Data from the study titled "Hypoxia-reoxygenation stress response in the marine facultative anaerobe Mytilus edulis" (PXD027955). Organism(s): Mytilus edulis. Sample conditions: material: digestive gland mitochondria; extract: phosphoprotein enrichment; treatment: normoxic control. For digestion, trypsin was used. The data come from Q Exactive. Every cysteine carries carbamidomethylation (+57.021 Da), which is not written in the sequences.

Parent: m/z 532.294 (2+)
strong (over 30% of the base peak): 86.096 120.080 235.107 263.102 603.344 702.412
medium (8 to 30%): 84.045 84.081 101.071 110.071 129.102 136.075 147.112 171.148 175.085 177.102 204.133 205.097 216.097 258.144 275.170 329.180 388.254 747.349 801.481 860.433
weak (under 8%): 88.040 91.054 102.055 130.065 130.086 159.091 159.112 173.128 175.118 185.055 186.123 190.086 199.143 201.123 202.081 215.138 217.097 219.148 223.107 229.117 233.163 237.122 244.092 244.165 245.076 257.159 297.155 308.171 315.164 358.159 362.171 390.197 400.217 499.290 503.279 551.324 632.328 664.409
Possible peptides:
1. DFVVSQLAGK: secure, 99%
Formula: C48H78N12O15; Theoretical neutral mass: 1062.5710 Da; Share of listed intensity explained: 72%; Backbone bonds with an ion: 7 of 9; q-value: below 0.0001; Precursor neutral mass: 1062.573 Da; Order not shown by the fragments: D1-F2, S5-Q6
Fragment ions: {"y1": 147.11, "y2": 204.13, "y3": 275.17, "y4": 388.25, "y6": 603.34, "y7": 702.41, "y8": 801.48, "b2": 263.10, "b3": 362.17, "y1-18": 129.10, "y1-17": 130.09, "y2-18": 186.12, "y3-18": 257.16, "y3-17": 258.14, "y5-17": 499.29, "a1": 88.04, "a2": 235.11, "int. VV-28": 171.15, "int. VV": 199.14, "int. SQ": 216.10, "int. VSQ-18": 297.16, "int. VSQ": 315.16, "int. SQL": 329.18, "int. SQLA": 400.22, "imm Q-17": 84.05, "imm K-17": 84.08, "imm L/I": 86.10, "imm Q": 101.07, "imm F": 120.08}